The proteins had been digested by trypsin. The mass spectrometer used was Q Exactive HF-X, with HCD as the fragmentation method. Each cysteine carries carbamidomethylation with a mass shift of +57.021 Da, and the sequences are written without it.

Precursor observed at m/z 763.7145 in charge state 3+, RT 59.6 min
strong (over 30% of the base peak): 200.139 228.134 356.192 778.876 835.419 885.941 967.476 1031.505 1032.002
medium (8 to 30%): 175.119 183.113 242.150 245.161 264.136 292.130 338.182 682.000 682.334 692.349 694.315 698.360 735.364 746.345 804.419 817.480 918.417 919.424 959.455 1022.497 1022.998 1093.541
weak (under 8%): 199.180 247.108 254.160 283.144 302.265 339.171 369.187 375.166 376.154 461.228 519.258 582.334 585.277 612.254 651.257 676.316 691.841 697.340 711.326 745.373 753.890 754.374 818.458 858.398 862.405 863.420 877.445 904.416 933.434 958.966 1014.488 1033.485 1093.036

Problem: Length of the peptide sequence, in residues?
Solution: Its length is 20 residues.

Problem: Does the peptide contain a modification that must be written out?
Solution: The answer is no.

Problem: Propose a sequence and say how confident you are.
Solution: NIQYTISSYAVQARPSGDRY
How sure: firm

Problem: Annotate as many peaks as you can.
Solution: a2 (200.139), y18^2+ M+1 (1032.002), y17^2+ (967.476), y16^2+ (885.941), y14^2+ (778.876), y18^2+ (1031.505), y15^2+ (835.419), b2 (228.134), b3 (356.192), y2 (338.182), y18-NH3^2+ (1022.998), y13^2+ (735.364), y6 (694.315), y18-H2O^2+ (1022.497), int QY (292.130), int IQ (242.150), int QY-CO (264.136), y17-NH3^2+ (958.966), y12^2+ (691.841), y8-NH3 (904.416), b4 (519.258), y8^2+ (461.228), b3-NH3 (339.171), y4-NH3^2+ (247.108), int RP (254.160)

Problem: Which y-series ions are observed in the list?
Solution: y2, y6, y8, y12, y13, y14, y15, y16, y17 and y18.

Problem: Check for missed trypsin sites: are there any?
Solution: Missed sites: 1, after R19.

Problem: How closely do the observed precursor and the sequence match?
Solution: The mass error is +1.4 ppm, as the calculated m/z is 763.7135.

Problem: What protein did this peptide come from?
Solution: Ribulose bisphosphate carboxylase small subunit (rbcS, P24395), residues 120 to 139.